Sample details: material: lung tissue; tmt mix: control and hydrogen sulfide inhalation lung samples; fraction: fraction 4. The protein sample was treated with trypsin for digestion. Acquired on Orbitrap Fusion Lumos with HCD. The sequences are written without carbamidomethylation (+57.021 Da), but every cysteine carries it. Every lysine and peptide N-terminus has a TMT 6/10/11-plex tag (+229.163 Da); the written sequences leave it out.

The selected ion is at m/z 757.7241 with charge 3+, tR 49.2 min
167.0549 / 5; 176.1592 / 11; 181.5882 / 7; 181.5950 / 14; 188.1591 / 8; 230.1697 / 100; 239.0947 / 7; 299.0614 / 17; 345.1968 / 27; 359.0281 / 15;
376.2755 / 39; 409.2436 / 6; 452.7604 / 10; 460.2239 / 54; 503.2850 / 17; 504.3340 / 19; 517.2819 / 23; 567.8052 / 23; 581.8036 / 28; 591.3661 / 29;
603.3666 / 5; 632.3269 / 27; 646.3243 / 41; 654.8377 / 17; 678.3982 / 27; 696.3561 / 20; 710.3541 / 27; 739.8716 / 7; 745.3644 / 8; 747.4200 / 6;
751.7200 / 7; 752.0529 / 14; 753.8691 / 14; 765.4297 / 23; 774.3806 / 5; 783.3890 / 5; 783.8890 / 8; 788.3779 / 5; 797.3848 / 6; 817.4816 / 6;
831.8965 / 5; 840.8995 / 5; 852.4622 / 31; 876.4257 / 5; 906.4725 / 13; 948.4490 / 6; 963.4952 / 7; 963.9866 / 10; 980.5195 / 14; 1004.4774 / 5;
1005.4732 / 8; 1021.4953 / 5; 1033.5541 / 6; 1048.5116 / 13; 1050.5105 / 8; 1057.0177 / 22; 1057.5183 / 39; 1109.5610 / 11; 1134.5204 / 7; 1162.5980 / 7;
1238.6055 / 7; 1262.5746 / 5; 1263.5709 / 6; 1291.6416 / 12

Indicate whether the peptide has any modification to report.
Yes, it bears deamidation on N1.

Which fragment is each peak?
m/z 230.1697: cleaved tag
m/z 345.1968: b1
m/z 376.2755: y1
m/z 409.2436: b3++
m/z 452.7604: b4++
m/z 460.2239: b2
m/z 504.3340: y2
m/z 517.2819: b5++
m/z 581.8036: b6++
m/z 591.3661: y3
m/z 646.3243: b7++
m/z 678.3982: y4
m/z 710.3541: b8++
m/z 747.4200: y5-H2O
m/z 751.7200: precursor-H2O+++
m/z 752.0529: precursor-NH3+++
m/z 753.8691: b9++
m/z 765.4297: y5
m/z 788.3779: b10-H2O++
m/z 797.3848: b10++
m/z 817.4816: b3
m/z 831.8965: b11-H2O++
m/z 840.8995: b11++
m/z 852.4622: y6
m/z 906.4725: y12++
m/z 948.4490: b13++
m/z 963.4952: y7-NH3
m/z 963.9866: y13++
m/z 980.5195: y7
m/z 1033.5541: b5
m/z 1109.5610: y8
m/z 1162.5980: b6
m/z 1238.6055: y9
m/z 1291.6416: b7

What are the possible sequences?
N[Deamidated]DKSEEEQSSSSQK (firm, 99%)

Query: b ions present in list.
b1, b2, b3, b4, b5, b6, b7, b8, b9, b10, b11 and b13.

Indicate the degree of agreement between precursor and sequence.
By calculation the m/z is 757.7234, which means an error of +1.0 ppm.

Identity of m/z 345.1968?
The signal at m/z 345.1968 is annotated b1: the first residue (N), charge 1+.